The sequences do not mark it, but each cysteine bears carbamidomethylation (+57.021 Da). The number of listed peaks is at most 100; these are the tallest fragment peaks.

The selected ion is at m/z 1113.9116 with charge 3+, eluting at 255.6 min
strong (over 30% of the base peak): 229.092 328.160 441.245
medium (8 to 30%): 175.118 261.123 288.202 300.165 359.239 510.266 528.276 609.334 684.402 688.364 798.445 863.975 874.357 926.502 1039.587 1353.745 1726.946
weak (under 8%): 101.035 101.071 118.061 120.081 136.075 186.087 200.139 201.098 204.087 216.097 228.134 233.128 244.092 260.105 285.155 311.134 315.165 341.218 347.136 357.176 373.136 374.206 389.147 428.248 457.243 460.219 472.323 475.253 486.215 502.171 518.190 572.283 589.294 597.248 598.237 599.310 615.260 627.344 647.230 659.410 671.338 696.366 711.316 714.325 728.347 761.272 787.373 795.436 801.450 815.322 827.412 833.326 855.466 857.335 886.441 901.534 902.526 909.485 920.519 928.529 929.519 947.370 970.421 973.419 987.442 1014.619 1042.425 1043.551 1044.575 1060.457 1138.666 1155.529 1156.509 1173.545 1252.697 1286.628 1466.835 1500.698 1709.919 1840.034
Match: [Carbamyl]-GQVLSVCVEEENIIPYITNVLQNPDLALR
Estimated probability: 0.99
Cleavages seen: 21 of 28
Species: Homo sapiens
Precursor neutral mass: 3338.713 Da
Order not fixed by the main ion series: E9-I13, P15-Y16, N19-V20, P24-D25
Peak assignments: y1 at 175.118, y2 at 288.202, y3 at 359.239, y4 at 472.323, y6 at 684.402, y7 at 798.445, y8 at 926.502, y9 at 1039.587, y11 at 1252.697, y12 at 1353.745, y13 at 1466.835, y15 at 1726.946, y15^2 at 863.975, y16 at 1840.034, y16^2 at 920.519, b1 at 101.035, b2 at 229.092, b3 at 328.160, b4 at 441.245, b5 at 528.276, b6 at 627.344, b7 at 787.373, b8 at 886.441, b13 at 1500.698, y15-NH3 at 1709.919, y15-NH3^2 at 855.466, b3-NH3 at 311.134, b5-H2O at 510.266, b6-H2O at 609.334, a2 at 201.098, a3 at 300.165, internal QV-CO at 200.139, internal TN at 216.097, internal QV at 228.134, internal PY-CO at 233.128, internal EN at 244.092, internal VC at 260.105, internal PY at 261.123, internal TNV at 315.165, internal QVL at 341.218, internal SVC at 347.136, internal ENI at 357.176, internal EEN at 373.136, internal IPY at 374.206, internal CVE at 389.147, internal QVLS at 428.248, internal LSVC at 460.219, internal PYIT at 475.253, internal EENI at 486.215, internal CVEE at 518.190, internal PYITN at 589.294, internal PYITNV at 688.364, imm(Q) at 101.071, imm(Y) at 136.075

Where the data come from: Origin (species): Homo sapiens. Conditions of this sample: material: cell line; strain: 59M. The peptides result from digestion with trypsin. MS/MS fragmentation: HCD.